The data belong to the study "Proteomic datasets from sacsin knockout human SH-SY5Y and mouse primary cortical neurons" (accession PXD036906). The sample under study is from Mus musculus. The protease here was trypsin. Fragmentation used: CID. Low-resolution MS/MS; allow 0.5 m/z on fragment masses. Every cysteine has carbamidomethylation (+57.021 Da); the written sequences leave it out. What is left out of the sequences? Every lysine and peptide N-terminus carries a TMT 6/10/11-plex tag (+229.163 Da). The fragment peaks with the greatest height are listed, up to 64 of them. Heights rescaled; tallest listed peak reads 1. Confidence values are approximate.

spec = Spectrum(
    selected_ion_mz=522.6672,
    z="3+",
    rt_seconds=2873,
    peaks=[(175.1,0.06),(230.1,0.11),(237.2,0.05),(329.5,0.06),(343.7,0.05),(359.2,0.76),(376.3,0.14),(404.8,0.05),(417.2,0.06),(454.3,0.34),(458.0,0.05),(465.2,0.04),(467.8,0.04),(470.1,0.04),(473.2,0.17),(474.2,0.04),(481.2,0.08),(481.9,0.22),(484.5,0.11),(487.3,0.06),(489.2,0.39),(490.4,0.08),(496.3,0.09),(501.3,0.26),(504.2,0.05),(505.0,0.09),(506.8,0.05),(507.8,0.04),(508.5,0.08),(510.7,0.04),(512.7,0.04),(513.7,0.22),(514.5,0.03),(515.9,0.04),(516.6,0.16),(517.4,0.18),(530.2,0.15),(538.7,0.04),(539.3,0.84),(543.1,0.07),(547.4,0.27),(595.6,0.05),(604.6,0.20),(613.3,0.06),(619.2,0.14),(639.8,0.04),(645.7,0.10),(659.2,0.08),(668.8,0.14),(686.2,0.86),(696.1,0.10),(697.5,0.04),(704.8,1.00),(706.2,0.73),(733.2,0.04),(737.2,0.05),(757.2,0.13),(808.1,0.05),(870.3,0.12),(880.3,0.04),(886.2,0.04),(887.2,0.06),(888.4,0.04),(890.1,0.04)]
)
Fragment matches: 376.3 y1+ +K | 489.2 y2+ +I | 619.2 y6++ | 686.2 b2+ +VK | 481.9 b4++ +FE | 539.3 b5++ +D | 530.2 b5-H2O++ | 473.2 b4-NH3++ or b4-H2O++ | 516.6 p-H2O+++ | 490.4 y2+ iso1
Peptide candidates: {"VKFEDIK": 0.99}
Mods: only the fixed ones
Molecular formula: C65[13C]12H127N12[15N]3O18
Calculated mass: 1564.9797 Da
Intensity explained: 32%
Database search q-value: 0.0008
From protein: rRNA methyltransferase 3, mitochondrial (Mrm3, Q5ND52)
Location: 168-174
Species: Mus musculus
Residues the ladder does not order: F3-E4